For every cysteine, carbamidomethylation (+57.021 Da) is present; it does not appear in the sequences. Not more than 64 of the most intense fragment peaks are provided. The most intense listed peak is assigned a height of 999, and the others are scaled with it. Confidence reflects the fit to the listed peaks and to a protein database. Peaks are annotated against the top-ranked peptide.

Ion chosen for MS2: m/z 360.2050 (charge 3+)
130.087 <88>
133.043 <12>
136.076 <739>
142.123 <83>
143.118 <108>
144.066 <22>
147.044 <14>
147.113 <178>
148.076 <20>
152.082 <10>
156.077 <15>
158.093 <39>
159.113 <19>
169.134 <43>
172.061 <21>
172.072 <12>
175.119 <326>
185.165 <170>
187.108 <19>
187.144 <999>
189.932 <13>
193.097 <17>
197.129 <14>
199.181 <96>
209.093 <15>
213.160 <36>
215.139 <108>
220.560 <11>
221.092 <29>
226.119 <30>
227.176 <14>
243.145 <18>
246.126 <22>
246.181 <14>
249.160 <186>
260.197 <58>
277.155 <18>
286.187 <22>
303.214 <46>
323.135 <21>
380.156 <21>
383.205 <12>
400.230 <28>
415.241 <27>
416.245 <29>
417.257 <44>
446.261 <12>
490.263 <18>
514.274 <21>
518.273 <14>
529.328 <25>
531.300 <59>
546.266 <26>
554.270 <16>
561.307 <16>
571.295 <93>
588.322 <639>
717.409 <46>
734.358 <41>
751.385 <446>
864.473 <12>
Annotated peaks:
  136.076 imm. Y
  158.093 y(1)-NH3
  172.072 int. GN
  175.119 y(1)
  187.144 a(2)
  193.097 int. YG-CO
  197.129 b(2)-H2O
  199.181 int. LI-CO
  215.139 b(2)
  221.092 int. YG
  227.176 int. LI
  243.145 int. NK
  249.160 int. IY-CO
  277.155 int. IY
  286.187 y(2)-NH3
  303.214 y(2)
  400.230 y(3)-NH3
  417.257 y(3)
  514.274 y(4)-NH3
  531.300 y(4)
  571.295 y(5)-NH3
  588.322 y(5)
  734.358 y(6)-NH3
  751.385 y(6)
  864.473 y(7)
Likeliest peptide: TLIYGNNKR (0.99)
Modifications: none
Molecular formula: C47H79N15O14
Theoretical neutral mass: 1077.5931 Da
Precursor error: +0.1 ppm
Explained intensity: 76%
Observed mass: 1077.593 Da
Stretches of unproven order: T1-L2

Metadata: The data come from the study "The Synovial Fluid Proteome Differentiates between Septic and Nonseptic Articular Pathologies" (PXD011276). Sample: Equus caballus. The study profiles the equine synovial fluid proteome to find protein markers that separate septic from non-septic joint disease, and osteoarthritis from osteochondrosis. Synovial fluid from clinically diagnosed horses and from healthy abattoir joints was compared by label-free quantitative proteomics. The runs here cover the healthy, osteoarthritis and osteochondrosis groups. Sample details: material: synovial fluid; health: osteochondrosis; extract: ProteoMiner low-abundance protein enrichment, on-bead tryptic digest. Digestion of the proteins employed trypsin. The peptides were measured on Q Exactive.